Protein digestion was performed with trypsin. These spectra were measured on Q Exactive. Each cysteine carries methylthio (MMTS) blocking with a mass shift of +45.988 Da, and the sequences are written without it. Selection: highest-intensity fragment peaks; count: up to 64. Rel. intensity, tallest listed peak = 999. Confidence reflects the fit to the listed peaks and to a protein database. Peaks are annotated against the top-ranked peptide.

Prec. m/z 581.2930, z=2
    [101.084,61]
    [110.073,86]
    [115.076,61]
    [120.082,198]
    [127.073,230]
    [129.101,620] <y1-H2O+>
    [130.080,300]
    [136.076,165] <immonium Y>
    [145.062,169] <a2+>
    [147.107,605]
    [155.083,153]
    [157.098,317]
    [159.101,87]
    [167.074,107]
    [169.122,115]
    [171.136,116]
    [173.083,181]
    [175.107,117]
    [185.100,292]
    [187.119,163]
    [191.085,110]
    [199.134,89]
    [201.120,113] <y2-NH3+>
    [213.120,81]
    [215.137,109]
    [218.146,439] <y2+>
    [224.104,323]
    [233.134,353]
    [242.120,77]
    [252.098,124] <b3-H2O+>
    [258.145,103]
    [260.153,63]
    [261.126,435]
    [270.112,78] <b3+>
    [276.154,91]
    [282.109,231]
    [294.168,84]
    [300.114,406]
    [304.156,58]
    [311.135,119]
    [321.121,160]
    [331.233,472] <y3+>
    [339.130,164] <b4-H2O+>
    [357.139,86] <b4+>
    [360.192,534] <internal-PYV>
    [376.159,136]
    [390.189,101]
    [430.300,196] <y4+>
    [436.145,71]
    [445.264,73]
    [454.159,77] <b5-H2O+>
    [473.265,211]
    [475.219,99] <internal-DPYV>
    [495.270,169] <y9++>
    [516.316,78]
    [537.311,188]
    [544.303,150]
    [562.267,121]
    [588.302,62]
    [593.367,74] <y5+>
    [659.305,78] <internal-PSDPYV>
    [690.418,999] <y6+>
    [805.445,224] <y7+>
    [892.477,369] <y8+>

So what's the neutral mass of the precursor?
Taking the proton mass 1.00728 off the m/z and then multiplying by 2 gives 1160.571 Da.

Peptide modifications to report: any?
No reportable modification.

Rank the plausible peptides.
DGPSDPYVLAK - 99%

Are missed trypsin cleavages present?
Missed cleavages: none.